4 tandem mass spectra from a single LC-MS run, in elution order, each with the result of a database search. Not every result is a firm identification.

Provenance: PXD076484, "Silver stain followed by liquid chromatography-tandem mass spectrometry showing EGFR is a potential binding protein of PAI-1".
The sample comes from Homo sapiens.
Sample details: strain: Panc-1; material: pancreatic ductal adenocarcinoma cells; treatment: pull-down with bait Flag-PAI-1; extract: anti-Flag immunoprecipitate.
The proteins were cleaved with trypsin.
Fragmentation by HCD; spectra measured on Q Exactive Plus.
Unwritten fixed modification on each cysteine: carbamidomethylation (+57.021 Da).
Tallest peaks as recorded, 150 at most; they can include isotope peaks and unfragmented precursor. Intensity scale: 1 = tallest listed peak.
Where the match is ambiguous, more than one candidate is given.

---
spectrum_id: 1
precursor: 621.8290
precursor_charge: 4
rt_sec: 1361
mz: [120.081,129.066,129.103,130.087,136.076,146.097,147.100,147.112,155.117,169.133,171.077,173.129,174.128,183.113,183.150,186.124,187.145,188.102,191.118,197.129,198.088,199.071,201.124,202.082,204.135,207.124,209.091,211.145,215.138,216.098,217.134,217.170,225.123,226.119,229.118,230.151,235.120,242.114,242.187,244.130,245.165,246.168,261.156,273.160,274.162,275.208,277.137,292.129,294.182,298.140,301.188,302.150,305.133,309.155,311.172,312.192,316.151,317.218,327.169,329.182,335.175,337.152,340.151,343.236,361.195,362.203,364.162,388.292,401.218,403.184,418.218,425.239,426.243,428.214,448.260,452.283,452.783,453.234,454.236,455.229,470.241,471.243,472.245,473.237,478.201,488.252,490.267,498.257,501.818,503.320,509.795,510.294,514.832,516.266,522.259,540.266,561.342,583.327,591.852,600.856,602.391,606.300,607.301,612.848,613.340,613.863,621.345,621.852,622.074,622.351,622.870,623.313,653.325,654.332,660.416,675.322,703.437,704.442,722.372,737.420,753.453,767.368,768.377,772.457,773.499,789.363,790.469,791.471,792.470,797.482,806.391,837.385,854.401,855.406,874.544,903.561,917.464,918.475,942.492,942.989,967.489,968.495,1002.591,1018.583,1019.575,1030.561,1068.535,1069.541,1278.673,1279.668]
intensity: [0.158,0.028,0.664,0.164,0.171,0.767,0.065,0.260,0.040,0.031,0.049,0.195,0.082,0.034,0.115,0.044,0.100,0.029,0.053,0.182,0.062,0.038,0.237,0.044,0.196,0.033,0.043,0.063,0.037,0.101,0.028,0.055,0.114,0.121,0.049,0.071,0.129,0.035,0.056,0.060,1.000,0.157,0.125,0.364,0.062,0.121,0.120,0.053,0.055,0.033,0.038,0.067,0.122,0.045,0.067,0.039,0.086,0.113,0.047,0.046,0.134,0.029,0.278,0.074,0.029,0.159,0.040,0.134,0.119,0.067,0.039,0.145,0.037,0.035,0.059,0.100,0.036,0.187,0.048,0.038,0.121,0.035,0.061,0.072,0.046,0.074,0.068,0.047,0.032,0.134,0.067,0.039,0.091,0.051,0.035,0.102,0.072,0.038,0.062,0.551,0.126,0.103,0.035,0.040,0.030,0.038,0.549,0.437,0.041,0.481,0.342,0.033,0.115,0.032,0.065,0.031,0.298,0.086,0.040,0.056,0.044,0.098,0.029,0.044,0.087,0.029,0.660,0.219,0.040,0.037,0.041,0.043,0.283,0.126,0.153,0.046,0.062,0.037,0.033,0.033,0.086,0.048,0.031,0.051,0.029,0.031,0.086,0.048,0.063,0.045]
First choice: [Delta:H(2)C(2)]-VFQSLPHENKPLTLSNYQTNK
Est. probability: 85%
Other candidates: other [15%]
Modified residues: an acetaldehyde adduct on the N-terminus; Theoretical neutral mass: 2483.2809 Da; Precursor error: +2.4 ppm; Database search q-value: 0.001
Explained peaks: 120.081 -> imm. F; 129.103 -> y1-H2O; 130.087 -> y1-NH3; 136.076 -> imm. Y; 147.112 -> y1; 244.130 -> y2-NH3; 245.165 -> a2; 246.168 -> a2 13C; 261.156 -> y2; 273.160 -> b2; 274.162 -> b2 13C; 294.182 -> internal PLT-H2O; 311.172 -> internal QSL-H2O; 312.192 -> internal PLT; 327.169 -> y5 2+; 329.182 -> internal QSL; 362.203 -> y3; 364.162 -> internal PHE; 401.218 -> b3; 470.241 -> b4-H2O; 471.243 -> b4-H2O 13C; 473.237 -> y4-NH3; 488.252 -> b4; 490.267 -> y4; 583.327 -> b5-H2O; 606.300 -> internal PHENK; 607.301 -> internal PHENK 13C; 653.325 -> y5; 654.332 -> y5 13C; 767.368 -> y6; 768.377 -> y6 13C; 837.385 -> y7-NH3; 854.401 -> y7; 855.406 -> y7 13C; 942.492 -> y16 2+; 942.989 -> y16 2+ 13C; 967.489 -> y8; 968.495 -> y8 13C; 1068.535 -> y9; 1069.541 -> y9 13C; 1278.673 -> y11; 1279.668 -> y11 13C

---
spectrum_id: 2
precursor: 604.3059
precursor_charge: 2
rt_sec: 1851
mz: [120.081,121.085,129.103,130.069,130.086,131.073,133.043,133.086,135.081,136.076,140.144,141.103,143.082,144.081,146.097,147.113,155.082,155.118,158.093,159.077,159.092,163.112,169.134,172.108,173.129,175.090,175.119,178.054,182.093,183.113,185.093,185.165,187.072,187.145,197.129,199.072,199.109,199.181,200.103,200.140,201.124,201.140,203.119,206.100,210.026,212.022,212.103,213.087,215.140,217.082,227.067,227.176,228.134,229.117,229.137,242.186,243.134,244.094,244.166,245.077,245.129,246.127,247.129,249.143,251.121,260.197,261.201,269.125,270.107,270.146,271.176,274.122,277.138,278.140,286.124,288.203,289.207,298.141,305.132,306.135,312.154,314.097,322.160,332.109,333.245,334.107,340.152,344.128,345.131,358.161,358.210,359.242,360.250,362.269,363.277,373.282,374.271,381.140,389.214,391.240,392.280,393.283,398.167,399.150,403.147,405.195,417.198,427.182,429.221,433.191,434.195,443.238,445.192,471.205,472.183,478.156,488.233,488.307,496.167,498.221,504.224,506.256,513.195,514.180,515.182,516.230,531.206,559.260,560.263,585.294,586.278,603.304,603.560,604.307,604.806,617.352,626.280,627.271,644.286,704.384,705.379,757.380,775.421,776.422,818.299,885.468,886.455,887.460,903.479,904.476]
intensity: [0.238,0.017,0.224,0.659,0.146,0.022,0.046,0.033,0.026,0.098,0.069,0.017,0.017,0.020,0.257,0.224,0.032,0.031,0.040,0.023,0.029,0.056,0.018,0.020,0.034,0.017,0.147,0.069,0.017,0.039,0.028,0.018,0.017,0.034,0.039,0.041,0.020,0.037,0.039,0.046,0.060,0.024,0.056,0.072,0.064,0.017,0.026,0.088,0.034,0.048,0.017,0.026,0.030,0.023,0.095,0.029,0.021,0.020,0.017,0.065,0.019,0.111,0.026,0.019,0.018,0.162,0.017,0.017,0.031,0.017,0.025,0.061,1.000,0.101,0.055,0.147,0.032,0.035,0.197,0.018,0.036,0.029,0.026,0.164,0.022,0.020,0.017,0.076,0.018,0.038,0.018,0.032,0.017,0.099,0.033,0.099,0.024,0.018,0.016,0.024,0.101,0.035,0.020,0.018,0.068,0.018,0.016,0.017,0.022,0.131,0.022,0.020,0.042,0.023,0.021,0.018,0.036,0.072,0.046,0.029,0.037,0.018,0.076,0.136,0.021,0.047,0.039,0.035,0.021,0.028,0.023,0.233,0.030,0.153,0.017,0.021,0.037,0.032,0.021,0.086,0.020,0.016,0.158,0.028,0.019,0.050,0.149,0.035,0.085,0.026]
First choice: [Delta:H(2)C(2)]-FMQASEDLLK
Est. probability: 85%
Other candidates: other [15%]
Modified residues: an acetaldehyde adduct on the N-terminus; Theoretical neutral mass: 1206.5955 Da; Precursor error: +1.5 ppm; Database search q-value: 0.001
Explained peaks: 120.081 -> imm. F; 121.085 -> imm. F 13C; 129.103 -> y1-H2O; 130.086 -> y1-NH3; 146.097 -> a1; 147.113 -> y1; 159.077 -> internal AS; 172.108 -> internal QA-CO; 199.072 -> internal SE-H2O; 199.181 -> internal LL-CO; 200.103 -> internal QA; 201.124 -> internal DL-CO; 217.082 -> internal SE; 227.067 -> internal ED-H2O; 227.176 -> internal LL; 229.117 -> internal DL; 242.186 -> y2-H2O; 245.077 -> internal ED; 260.197 -> y2; 261.201 -> y2 13C; 277.138 -> a2; 278.140 -> a2 13C; 305.132 -> b2; 306.135 -> b2 13C; 314.097 -> internal SED-H2O; 332.109 -> internal SED; 340.152 -> internal EDL-H2O; 358.161 -> internal EDL; 373.282 -> y3; 403.147 -> internal ASED; 405.195 -> a3; 433.191 -> b3; 434.195 -> b3 13C; 443.238 -> y8-H2O 2+; 445.192 -> internal SEDL; 488.307 -> y4; 504.224 -> b4; 604.307 -> precursor 2+; 604.806 -> precursor 2+ 13C; 617.352 -> y5; 704.384 -> y6; 775.421 -> y7; 776.422 -> y7 13C; 818.299 -> b7-NH3; 885.468 -> y8-H2O; 886.455 -> y8-NH3; 887.460 -> y8-NH3 13C; 903.479 -> y8; 904.476 -> y8 13C

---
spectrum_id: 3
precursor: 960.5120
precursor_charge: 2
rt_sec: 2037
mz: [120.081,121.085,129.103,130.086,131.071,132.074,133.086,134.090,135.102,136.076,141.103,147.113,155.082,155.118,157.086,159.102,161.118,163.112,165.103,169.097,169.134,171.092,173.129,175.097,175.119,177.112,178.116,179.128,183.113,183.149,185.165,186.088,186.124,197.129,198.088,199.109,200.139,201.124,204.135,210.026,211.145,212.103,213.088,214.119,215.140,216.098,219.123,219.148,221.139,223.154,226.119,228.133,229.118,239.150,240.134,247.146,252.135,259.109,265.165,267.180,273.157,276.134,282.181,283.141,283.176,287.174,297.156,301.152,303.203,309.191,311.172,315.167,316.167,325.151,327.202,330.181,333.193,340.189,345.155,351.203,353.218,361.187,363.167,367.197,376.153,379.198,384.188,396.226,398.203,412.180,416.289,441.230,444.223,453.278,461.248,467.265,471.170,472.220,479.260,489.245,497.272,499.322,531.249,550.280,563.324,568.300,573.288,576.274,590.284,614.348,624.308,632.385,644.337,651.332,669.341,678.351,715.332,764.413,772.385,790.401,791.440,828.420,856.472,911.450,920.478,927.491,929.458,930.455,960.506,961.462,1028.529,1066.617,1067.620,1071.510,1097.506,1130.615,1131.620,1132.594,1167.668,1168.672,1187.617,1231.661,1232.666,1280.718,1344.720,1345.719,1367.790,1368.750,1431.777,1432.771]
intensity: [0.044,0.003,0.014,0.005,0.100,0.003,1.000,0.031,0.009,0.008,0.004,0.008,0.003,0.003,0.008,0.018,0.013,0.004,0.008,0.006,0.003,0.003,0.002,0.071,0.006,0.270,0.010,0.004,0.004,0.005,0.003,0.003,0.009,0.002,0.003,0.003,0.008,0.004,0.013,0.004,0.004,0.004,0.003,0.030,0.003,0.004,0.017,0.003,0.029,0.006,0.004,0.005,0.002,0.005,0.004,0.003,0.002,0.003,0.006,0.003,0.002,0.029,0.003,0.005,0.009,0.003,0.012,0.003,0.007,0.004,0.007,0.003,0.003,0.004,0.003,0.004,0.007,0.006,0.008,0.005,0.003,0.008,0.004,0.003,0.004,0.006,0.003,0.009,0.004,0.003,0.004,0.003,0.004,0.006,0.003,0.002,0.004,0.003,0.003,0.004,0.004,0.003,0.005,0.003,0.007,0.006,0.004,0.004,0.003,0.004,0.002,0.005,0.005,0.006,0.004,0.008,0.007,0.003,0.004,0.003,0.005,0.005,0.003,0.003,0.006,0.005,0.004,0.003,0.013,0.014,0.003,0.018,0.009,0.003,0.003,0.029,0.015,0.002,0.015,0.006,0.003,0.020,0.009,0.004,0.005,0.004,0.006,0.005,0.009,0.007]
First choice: GGVFQSITPIEIDM[Oxidation]IVGK
Est. probability: 60%
Other candidates: other [40%]
Explained peaks: 120.081 -> imm. F; 121.085 -> imm. F 13C; 129.103 -> y1-H2O; 130.086 -> y1-NH3; 147.113 -> y1; 186.124 -> a3; 204.135 -> y2; 214.119 -> b3; 303.203 -> y3; 333.193 -> a4; 361.187 -> b4; 416.289 -> y4; 461.248 -> a5; 472.220 -> b5-NH3; 489.245 -> b5; 499.322 -> y5-CH4SO; 563.324 -> y5; 576.274 -> b6; 614.348 -> y6-CH4SO; 678.351 -> y6; 772.385 -> b8-H2O; 790.401 -> b8; 791.440 -> y7; 856.472 -> y8-CH4SO; 920.478 -> y8; 960.506 -> precursor 2+; 1066.617 -> y10-CH4SO; 1067.620 -> y10-CH4SO 13C; 1130.615 -> y10; 1131.620 -> y10 13C; 1167.668 -> y11-CH4SO; 1168.672 -> y11-CH4SO 13C; 1231.661 -> y11; 1232.666 -> y11 13C; 1344.720 -> y12; 1345.719 -> y12 13C; 1431.777 -> y13; 1432.771 -> y13 13C

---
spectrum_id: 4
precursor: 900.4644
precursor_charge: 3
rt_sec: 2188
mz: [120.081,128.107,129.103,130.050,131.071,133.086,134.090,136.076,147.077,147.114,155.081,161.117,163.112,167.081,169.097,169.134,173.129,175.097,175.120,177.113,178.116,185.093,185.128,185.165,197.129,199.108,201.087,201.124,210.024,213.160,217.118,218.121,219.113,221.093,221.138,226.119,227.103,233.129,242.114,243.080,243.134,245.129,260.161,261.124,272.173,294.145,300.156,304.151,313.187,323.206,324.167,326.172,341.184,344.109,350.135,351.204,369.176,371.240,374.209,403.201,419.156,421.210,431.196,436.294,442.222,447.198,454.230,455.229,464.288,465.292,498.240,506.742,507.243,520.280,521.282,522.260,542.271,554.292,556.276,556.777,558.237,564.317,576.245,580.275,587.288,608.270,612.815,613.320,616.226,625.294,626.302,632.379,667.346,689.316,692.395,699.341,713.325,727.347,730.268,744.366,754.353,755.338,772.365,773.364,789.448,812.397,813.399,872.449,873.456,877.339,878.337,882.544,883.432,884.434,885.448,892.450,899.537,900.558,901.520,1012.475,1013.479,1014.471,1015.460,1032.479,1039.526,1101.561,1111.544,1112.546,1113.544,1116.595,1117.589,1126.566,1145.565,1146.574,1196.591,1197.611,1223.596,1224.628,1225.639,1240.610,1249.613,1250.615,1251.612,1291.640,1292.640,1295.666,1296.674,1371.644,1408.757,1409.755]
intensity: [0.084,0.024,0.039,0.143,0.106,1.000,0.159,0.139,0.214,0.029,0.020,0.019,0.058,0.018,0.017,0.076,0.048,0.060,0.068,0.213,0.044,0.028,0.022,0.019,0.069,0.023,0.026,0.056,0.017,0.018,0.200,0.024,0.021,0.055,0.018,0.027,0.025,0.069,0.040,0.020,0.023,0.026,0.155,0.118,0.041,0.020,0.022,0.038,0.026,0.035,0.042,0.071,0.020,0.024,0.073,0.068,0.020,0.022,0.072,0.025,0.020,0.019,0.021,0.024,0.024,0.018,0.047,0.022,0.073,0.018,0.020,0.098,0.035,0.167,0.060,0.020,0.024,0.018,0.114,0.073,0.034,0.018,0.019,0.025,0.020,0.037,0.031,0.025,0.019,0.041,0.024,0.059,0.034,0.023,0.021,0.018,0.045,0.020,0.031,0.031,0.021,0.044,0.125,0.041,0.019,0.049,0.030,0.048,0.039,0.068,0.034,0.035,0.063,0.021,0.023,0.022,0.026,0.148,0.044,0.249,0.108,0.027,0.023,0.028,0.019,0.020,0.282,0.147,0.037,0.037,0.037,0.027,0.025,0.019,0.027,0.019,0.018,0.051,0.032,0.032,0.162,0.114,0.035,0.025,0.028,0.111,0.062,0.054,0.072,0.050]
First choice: SVHPYEVAEVIALPVEQGNFPYLQ
Est. probability: 99%
Modified residues: none; Theoretical neutral mass: 2698.3643 Da; Precursor error: +2.6 ppm; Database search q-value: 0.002
Explained peaks: 120.081 -> imm. F; 130.050 -> y1-NH3; 136.076 -> imm. Y; 147.077 -> y1; 169.097 -> b2-H2O; 243.134 -> y2-NH3; 260.161 -> y2; 300.156 -> internal EVA; 324.167 -> b3; 326.172 -> internal PVE; 374.209 -> internal PYL; 442.222 -> b8 2+; 447.198 -> internal QGNF; 454.230 -> internal PVEQ; 455.229 -> internal PVEQ 13C; 506.742 -> b9 2+; 507.243 -> b9 2+ 13C; 520.280 -> y4; 521.282 -> y4 13C; 556.276 -> b10 2+; 556.777 -> b10 2+ 13C; 612.815 -> b11 2+; 613.320 -> b11 2+ 13C; 625.294 -> internal PVEQGN; 626.302 -> internal PVEQGN 13C; 667.346 -> y5; 689.316 -> internal PYEVAE; 713.325 -> b6; 812.397 -> b7; 813.399 -> b7 13C; 883.432 -> b8; 884.434 -> b8 13C; 1012.475 -> b9; 1013.479 -> b9 13C; 1111.544 -> b10; 1112.546 -> b10 13C; 1113.544 -> b10 13C2; 1224.628 -> b11; 1225.639 -> b11 13C; 1291.640 -> y11; 1292.640 -> y11 13C; 1295.666 -> b12; 1296.674 -> b12 13C; 1408.757 -> b13; 1409.755 -> b13 13C